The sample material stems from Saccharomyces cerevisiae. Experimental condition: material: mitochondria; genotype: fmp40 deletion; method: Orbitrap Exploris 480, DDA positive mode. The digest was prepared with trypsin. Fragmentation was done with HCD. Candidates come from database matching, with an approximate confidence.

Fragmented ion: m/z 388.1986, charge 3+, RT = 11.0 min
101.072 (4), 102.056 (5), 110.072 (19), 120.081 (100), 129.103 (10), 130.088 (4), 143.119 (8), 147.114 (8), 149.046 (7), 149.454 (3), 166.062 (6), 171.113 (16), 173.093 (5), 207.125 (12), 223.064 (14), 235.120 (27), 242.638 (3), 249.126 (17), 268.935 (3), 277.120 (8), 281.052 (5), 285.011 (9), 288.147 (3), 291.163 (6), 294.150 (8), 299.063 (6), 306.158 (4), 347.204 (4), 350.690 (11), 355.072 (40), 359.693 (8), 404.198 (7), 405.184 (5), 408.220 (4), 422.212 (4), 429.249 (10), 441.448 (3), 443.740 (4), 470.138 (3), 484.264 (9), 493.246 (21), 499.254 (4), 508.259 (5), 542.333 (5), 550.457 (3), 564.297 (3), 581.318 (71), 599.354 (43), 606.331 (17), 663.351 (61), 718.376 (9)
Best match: FEAPHPHATR
Estimated confidence: confident
Formula: C52H75N17O14
Precursor mass error: +5.2 ppm
Intensity explained: 50%
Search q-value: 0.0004
From protein: NAD-dependent malic enzyme, mitochondrial (MAE1, P36013)
Location: 78-87
Order not fixed by the main ion series: A8-R10
Annotation: 120.081 [immonium F], 581.318 [y5], 235.120 [internal PH], 110.072 [immonium H], 249.126 [a2], 207.125 [internal PH-CO], 350.690 [y6-H2O++], 718.376 [y6], 484.264 [y4], 277.120 [b2], 359.693 [y6++], 291.163 [y5++], 102.056 [immonium E], 173.093 [internal AT], 508.259 [y9++], 408.220 [y7++], 347.204 [y3], 443.740 [y8++], 499.254 [y9-H2O++], 306.158 [internal APH], 242.638 [y4++], 564.297 [y5-NH3]